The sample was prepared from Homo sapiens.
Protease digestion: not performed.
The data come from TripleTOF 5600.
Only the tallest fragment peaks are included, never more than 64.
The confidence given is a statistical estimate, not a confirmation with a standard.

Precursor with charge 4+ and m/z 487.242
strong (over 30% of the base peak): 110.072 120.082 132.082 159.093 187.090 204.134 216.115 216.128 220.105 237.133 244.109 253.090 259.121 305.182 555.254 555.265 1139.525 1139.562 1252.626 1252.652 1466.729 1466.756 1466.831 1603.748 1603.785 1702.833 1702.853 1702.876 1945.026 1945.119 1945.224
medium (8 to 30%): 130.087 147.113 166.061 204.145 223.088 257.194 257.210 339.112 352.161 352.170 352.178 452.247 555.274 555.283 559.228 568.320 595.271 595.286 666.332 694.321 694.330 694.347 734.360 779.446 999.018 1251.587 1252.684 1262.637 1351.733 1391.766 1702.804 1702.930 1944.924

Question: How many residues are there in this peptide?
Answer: The peptide has 17 residues.

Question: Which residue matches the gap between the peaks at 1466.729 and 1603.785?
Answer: Difference 137.056, in line with histidine (H) (residue mass 137.059).

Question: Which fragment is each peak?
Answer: 147.113 = y1; 204.134 = y2; 305.182 = y3; 452.247 = y4; 555.265 = y5; 1139.525 = y10; 1252.626 = y11; 1466.729 = y13; 1603.785 = y14; 1702.853 = y15; 244.109 = b2; 595.271 = b5; 694.330 = b6; 130.087 = y1-NH3; 216.115 = a2; 666.332 = a6; 352.161 = internal-VHD; 110.072 = immonium H; 120.082 = immonium F; 159.093 = immonium W

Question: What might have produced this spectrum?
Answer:
  GWVHDVLGRNWACFTGK: 0.99

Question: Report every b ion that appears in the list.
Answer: b2, b5 and b6.

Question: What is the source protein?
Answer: Dipeptidyl peptidase 1 (CTSC, P53634), residues 124 to 140.

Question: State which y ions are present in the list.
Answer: y1, y2, y3, y4, y5, y10, y11, y13, y14 and y15.

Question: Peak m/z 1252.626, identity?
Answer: Ion: y11. m/z: 1252.626. Corresponds to the last 11 residues (LGRNWACFTGK), charge 1+.